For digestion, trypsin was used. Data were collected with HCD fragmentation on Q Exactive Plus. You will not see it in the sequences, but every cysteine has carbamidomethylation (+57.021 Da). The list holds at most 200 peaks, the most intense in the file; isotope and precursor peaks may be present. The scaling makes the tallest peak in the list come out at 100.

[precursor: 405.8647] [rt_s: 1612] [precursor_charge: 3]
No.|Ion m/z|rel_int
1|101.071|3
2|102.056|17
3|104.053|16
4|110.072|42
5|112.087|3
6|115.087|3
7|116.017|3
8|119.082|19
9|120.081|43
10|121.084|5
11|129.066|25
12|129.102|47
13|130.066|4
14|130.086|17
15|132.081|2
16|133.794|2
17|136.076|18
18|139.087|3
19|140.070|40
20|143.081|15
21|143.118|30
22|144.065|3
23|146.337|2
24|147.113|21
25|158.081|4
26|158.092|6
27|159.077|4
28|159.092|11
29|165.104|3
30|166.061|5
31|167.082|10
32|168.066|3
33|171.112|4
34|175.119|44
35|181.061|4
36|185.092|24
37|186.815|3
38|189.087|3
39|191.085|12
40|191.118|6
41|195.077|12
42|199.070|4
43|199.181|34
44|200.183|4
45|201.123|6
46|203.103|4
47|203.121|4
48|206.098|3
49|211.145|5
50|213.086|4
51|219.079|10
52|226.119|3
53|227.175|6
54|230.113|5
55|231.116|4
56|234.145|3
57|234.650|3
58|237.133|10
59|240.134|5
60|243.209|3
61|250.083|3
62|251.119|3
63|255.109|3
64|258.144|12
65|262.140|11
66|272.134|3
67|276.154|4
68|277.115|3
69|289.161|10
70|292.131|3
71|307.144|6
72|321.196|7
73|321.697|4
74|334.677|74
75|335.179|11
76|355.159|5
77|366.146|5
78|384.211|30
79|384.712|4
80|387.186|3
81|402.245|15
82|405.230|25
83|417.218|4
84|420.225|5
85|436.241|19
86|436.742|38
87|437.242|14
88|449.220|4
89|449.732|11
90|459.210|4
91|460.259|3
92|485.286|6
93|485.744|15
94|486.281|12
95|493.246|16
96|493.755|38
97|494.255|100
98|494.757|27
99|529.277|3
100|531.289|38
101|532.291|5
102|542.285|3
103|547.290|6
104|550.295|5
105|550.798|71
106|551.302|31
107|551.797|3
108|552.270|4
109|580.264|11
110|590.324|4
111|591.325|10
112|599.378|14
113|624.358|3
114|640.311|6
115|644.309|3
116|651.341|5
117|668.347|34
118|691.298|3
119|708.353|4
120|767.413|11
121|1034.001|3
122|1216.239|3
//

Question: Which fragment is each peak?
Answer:
ion	m/z
y1 +R	175.119
y2 +N	289.161
y3 +L	402.245
y4 +E	531.289
y5 +H	668.347
y5^2+	334.677
y6 +V	767.413
y6^2+	384.211
y7^2+ +M	449.732
y8^2+ +S	493.246
y1-17	158.092
y2-17	272.134
b2-18	213.086
a1	102.056
a2	203.103
imm M	104.053
imm H	110.072
imm R-17	112.087
y5^2+ M+1	335.179
y6^2+ M+1	384.712
y4 M+1	532.291

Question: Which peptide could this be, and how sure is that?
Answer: ETSMVHELNR
P(correct): 99%
Close rivals: none in contention

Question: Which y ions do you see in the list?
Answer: y1, y2, y3, y4, y5, y6, y7 and y8.